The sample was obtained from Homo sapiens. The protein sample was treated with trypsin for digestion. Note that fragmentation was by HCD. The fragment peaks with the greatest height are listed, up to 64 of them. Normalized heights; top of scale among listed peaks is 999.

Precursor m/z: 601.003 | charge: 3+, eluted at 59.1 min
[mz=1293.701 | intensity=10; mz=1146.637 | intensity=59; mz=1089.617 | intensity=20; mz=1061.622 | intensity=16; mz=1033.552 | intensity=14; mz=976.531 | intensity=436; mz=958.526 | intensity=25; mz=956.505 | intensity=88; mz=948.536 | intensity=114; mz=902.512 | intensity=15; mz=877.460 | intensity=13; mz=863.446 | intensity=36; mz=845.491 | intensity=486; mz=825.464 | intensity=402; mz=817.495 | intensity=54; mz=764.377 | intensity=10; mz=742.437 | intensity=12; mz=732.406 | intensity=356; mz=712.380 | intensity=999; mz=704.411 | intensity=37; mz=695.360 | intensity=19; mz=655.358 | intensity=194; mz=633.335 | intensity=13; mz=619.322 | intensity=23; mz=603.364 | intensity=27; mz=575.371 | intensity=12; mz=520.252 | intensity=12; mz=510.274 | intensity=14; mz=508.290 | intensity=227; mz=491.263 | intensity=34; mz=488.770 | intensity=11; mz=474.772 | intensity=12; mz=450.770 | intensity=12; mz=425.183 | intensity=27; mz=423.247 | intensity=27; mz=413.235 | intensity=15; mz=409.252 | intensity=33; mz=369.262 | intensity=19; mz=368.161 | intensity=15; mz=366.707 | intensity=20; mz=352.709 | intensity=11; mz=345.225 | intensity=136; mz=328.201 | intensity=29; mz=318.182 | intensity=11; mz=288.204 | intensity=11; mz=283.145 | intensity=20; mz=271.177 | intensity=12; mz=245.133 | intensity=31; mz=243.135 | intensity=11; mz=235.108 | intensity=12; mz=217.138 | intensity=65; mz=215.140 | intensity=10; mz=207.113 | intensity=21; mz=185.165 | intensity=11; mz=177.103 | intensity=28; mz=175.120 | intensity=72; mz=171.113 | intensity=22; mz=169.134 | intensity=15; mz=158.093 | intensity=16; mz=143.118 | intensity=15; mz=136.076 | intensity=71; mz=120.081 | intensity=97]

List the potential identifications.
LVRAYELMLGFYGIR, probability 99%

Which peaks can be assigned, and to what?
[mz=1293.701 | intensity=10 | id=b11; mz=1146.637 | intensity=59 | id=b10; mz=1089.617 | intensity=20 | id=b9; mz=1061.622 | intensity=16 | id=a9; mz=1033.552 | intensity=14 | id=?; mz=976.531 | intensity=436 | id=b8; mz=958.526 | intensity=25 | id=b8-H2O; mz=956.505 | intensity=88 | id=y8; mz=948.536 | intensity=114 | id=a8; mz=902.512 | intensity=15 | id=?; mz=877.460 | intensity=13 | id=?; mz=863.446 | intensity=36 | id=?; mz=845.491 | intensity=486 | id=b7; mz=825.464 | intensity=402 | id=y7; mz=817.495 | intensity=54 | id=a7; mz=764.377 | intensity=10 | id=?; mz=742.437 | intensity=12 | id=?; mz=732.406 | intensity=356 | id=b6; mz=712.380 | intensity=999 | id=y6; mz=704.411 | intensity=37 | id=a6; mz=695.360 | intensity=19 | id=y6-NH3; mz=655.358 | intensity=194 | id=y5; mz=633.335 | intensity=13 | id=?; mz=619.322 | intensity=23 | id=?; mz=603.364 | intensity=27 | id=b5; mz=575.371 | intensity=12 | id=a5; mz=520.252 | intensity=12 | id=int RAYE; mz=510.274 | intensity=14 | id=?; mz=508.290 | intensity=227 | id=y4; mz=491.263 | intensity=34 | id=y4-NH3; mz=488.770 | intensity=11 | id=b8 2+; mz=474.772 | intensity=12 | id=?; mz=450.770 | intensity=12 | id=?; mz=425.183 | intensity=27 | id=int GFYG; mz=423.247 | intensity=27 | id=b7 2+; mz=413.235 | intensity=15 | id=y7 2+; mz=409.252 | intensity=33 | id=?; mz=369.262 | intensity=19 | id=b3; mz=368.161 | intensity=15 | id=int GFY; mz=366.707 | intensity=20 | id=b6 2+; mz=352.709 | intensity=11 | id=?; mz=345.225 | intensity=136 | id=y3; mz=328.201 | intensity=29 | id=y3-NH3; mz=318.182 | intensity=11 | id=int LGF; mz=288.204 | intensity=11 | id=y2; mz=283.145 | intensity=20 | id=?; mz=271.177 | intensity=12 | id=y2-NH3; mz=245.133 | intensity=31 | id=int LM; mz=243.135 | intensity=11 | id=int EL; mz=235.108 | intensity=12 | id=int AY; mz=217.138 | intensity=65 | id=int LM-CO; mz=215.140 | intensity=10 | id=int EL-CO; mz=207.113 | intensity=21 | id=int AY-CO; mz=185.165 | intensity=11 | id=a2; mz=177.103 | intensity=28 | id=?; mz=175.120 | intensity=72 | id=y1; mz=171.113 | intensity=22 | id=int LG; mz=169.134 | intensity=15 | id=?; mz=158.093 | intensity=16 | id=y1-NH3; mz=143.118 | intensity=15 | id=int LG-CO; mz=136.076 | intensity=71 | id=imm(Y); mz=120.081 | intensity=97 | id=imm(F)]

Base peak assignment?
Ion: y6. m/z: 712.380. Corresponds to the last 6 residues (GFYGIR), charge 1+.

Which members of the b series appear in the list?
b3, b5, b6, b7, b8, b9, b10 and b11.

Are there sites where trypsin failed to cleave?
Yes; the enzyme missed 1, after R3.

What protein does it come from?
Opioid growth factor receptor (OGFR, Q9NZT2), residues 167 to 181.